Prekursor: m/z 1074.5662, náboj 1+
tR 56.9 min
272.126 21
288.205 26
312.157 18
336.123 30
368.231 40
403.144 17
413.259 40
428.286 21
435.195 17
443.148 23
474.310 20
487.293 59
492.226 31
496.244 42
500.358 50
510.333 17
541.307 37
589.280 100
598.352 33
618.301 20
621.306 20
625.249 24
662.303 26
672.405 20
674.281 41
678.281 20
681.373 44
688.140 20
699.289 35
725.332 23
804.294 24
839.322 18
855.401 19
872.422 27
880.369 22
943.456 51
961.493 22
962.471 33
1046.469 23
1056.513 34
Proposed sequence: ILWQGTEDL
Est. probability: 99%
Modifications: none
Molecular formula: C49H75N11O16
Calculated monoisotopic mass: 1073.5393 Da
Share of listed intensity explained: 25%
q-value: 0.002
Measured neutral mass: 1073.559 Da
Residues the ladder does not order: L2-W3, T6-D8
Annotated peaks:
272.126 21 [none]
288.205 26 [none]
312.157 18 [none]
336.123 30 [none]
368.231 40 [none]
403.144 17 [internal GTED]
413.259 40 [b3]
428.286 21 [none]
435.195 17 [none]
443.148 23 [none]
474.310 20 [none]
487.293 59 [none]
492.226 31 [none]
496.244 42 [none]
500.358 50 [none]
510.333 17 [none]
541.307 37 [b4]
589.280 100 [none]
598.352 33 [b5]
618.301 20 [none]
621.306 20 [none]
625.249 24 [none]
662.303 26 [y6]
672.405 20 [none]
674.281 41 [none]
678.281 20 [none]
681.373 44 [b6-18]
688.140 20 [none]
699.289 35 [none]
725.332 23 [none]
804.294 24 [none]
839.322 18 [none]
855.401 19 [none]
872.422 27 [none]
880.369 22 [none]
943.456 51 [b8]
961.493 22 [y8]
962.471 33 [none]
1046.469 23 [none]
1056.513 34 [precursor-18]

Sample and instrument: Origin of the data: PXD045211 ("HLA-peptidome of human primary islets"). Sample: Homo sapiens. The sample: material: pancreatic islets; clinical group: non-diabetic donor; treatment: none (untreated); extract: HLA class I-bound peptides (W6/32 immunoprecipitation). The peptides under study were measured in the absence of a protease digestion step. What were the spectra measured on? timsTOF SCP.